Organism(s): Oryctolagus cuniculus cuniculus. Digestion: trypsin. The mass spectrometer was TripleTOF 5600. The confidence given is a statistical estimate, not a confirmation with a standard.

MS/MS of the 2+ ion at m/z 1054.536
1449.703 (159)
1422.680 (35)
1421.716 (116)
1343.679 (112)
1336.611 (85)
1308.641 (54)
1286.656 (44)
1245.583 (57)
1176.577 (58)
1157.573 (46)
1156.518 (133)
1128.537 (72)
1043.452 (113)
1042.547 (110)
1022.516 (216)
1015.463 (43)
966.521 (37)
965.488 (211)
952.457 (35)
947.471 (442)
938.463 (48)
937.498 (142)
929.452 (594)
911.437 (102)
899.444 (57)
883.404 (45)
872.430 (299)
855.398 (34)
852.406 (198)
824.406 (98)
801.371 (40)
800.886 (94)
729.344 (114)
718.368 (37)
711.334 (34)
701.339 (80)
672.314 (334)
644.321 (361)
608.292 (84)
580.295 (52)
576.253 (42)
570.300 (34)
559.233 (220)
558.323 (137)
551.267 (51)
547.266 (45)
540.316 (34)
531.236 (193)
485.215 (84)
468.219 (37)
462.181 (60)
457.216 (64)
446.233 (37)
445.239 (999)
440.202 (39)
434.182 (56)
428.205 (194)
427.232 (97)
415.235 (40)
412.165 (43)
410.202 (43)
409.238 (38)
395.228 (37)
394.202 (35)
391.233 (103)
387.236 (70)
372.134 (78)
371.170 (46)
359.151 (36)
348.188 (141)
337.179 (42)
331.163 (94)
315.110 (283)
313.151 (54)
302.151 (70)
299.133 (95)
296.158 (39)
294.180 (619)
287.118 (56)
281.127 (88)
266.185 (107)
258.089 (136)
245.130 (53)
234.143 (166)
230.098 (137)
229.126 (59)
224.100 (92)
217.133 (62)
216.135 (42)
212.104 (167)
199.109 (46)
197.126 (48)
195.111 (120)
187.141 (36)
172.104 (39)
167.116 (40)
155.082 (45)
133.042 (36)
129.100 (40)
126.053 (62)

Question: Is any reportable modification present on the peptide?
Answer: Yes, report carbamidomethylation on C7 and carbamidomethylation on C15.

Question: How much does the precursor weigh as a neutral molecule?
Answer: The expression (m/z − 1.00728) × 2 evaluates to 2107.057 Da.

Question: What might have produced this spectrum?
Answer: ITPPVPC(cam)GPFIGPGC(cam)LPNSK (99%)

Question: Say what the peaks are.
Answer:
| m/z | ion |
|---|---|
| 133.042 | C(cam) immonium |
| 155.082 | internal GP |
| 187.141 | a2+ |
| 197.126 | b2-H2O+ |
| 199.109 | internal TP |
| 212.104 | internal PN |
| 216.135 | y2-H2O+ |
| 217.133 | internal PF-CO |
| 230.098 | internal PC(cam)-CO |
| 234.143 | y2+ |
| 245.130 | internal PF |
| 258.089 | internal PC(cam) |
| 281.127 | internal PNS-H2O |
| 294.180 | b3-H2O+ |
| 299.133 | internal PNS |
| 302.151 | internal GPF |
| 315.110 | internal PC(cam)G |
| 331.163 | y3-NH3+ |
| 348.188 | y3+ |
| 372.134 | internal GPGC(cam) |
| 391.233 | b4-H2O+ |
| 395.228 | internal TPPV |
| 412.165 | internal PC(cam)GP |
| 415.235 | internal GPFI |
| 427.232 | y4-H2O+ |
| 445.239 | y4+ |
| 462.181 | internal C(cam)GPF |
| 485.215 | internal C(cam)LPN |
| 540.316 | y5-H2O+ |
| 551.267 | internal PPVPC(cam) |
| 558.323 | y5+ |
| 559.233 | internal PC(cam)GPF |
| 672.314 | internal PC(cam)GPFI |
| 800.886 | y15++ |
| 855.398 | y8-NH3+ |
| 872.430 | y8+ |
| 911.437 | y9-H2O+ |
| 929.452 | y9+ |
| 938.463 | y18-H2O++ |
| 947.471 | y18++ |
| 1042.547 | y10+ |
| 1286.656 | y12+ |
| 1343.679 | y13+ |

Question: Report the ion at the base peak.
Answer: That's y4+ at m/z 445.239, in other words the last 4 residues (PNSK), charge 1+.

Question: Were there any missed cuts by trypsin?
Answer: None were missed.